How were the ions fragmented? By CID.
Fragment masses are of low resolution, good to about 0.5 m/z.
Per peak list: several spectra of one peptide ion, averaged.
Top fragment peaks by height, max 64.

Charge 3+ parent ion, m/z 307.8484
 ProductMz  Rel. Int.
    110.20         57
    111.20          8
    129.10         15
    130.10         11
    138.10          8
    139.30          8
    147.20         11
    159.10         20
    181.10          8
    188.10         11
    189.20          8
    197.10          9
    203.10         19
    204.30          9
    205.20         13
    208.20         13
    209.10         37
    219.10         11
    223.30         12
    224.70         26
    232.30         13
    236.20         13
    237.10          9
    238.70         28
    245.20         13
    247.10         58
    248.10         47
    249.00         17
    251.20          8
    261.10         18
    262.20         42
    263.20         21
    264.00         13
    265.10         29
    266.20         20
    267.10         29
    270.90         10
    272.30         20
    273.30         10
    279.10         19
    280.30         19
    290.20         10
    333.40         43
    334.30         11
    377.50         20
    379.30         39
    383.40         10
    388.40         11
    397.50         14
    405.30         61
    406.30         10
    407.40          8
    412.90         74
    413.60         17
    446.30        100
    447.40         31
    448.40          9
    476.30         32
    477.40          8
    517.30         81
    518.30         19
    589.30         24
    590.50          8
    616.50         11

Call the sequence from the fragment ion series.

The precursor ion at m/z 307.8484 carries charge 3+, so its neutral mass is 920.523 Da.

y ladder, read from the C-terminal end, beginning with water plus a proton (19.018):
y1 147.20: +128.18 = K/Q
y2 333.40: +186.20 = W
y3 446.30: +112.90 = L/I
y4 517.30: +71.00 = A
y5 616.50: +99.20 = V
Final y -> MH+: 305.03 = residues not identified by this step

b ions, from the N-terminus, starting at a proton (1.007):
b? 405.30: +404.29 = residues not identified by this step
b? 476.30: +71.00 = A
b? 589.30: +113.00 = L/I
Subtract the last b ion from the whole peptide (MH+, less water): 314.22 = a gap that could be K/Q + W

What the steps support is [305.03]VALW(K/Q); they leave the rest open. Any L could be I.

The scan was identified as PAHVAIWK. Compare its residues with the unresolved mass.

305.03: PAH, 305.149 by calculation
Total: 920.523 Da calculated, 920.523 Da from the precursor.

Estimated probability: 99%
Interpreted peaks: 110.20 -> immonium H | 129.10 -> y1-H2O | 147.20 -> y1 | 159.10 -> immonium W | 203.10 -> b4(2+) | 238.70 -> b5(2+) | 333.40 -> y2 | 377.50 -> y6(2+) | 388.40 -> b7(2+) | 405.30 -> b4 | 406.30 -> b4+i | 412.90 -> y7(2+) | 446.30 -> y3 | 447.40 -> y3+i | 476.30 -> b5 | 477.40 -> b5+i | 517.30 -> y4 | 518.30 -> y4+i | 589.30 -> b6 | 616.50 -> y5